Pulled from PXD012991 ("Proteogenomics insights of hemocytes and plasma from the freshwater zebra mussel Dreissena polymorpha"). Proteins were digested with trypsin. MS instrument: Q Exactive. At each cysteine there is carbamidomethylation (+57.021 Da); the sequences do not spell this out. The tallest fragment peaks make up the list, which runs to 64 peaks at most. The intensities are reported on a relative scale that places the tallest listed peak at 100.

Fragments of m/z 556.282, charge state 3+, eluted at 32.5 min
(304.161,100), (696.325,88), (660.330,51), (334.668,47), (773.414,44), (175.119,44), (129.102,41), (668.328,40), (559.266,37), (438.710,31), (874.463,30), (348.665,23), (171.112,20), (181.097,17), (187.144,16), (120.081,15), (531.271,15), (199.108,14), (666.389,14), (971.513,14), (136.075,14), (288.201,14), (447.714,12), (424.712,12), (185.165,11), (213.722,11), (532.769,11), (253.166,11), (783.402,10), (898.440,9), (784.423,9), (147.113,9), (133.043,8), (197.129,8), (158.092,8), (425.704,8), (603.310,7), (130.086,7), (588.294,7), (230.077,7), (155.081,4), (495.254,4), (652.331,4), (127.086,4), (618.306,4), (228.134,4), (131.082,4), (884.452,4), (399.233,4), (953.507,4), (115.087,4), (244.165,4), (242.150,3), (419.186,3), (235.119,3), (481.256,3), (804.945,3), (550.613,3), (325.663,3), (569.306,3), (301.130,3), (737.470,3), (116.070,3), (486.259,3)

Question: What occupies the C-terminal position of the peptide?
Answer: Arginine, R.

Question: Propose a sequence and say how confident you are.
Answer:
1. IRCEHPTLGALDER | 0.99

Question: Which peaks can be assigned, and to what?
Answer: 304.161 y2; 696.325 b5; 660.330 y6; 773.414 y7; 175.119 y1; 668.328 a5; 559.266 b4; 438.710 b7-H2O++; 874.463 y8; 348.665 b5++; 171.112 internal-LG; 181.097 internal-PT-H2O; 531.271 a4; 199.108 internal-PT; 971.513 y9; 447.714 b7++; 532.769 b9++; 253.166 b2-NH3; 133.043 imm C(cam); 158.092 y1-NH3; 603.310 y5; 495.254 b8-H2O++; 127.086 b2-NH3++; 953.507 y9-H2O; 242.150 internal-LGA; 419.186 y3; 235.119 internal-HP; 550.613 prec-NH3+++; 486.259 y9++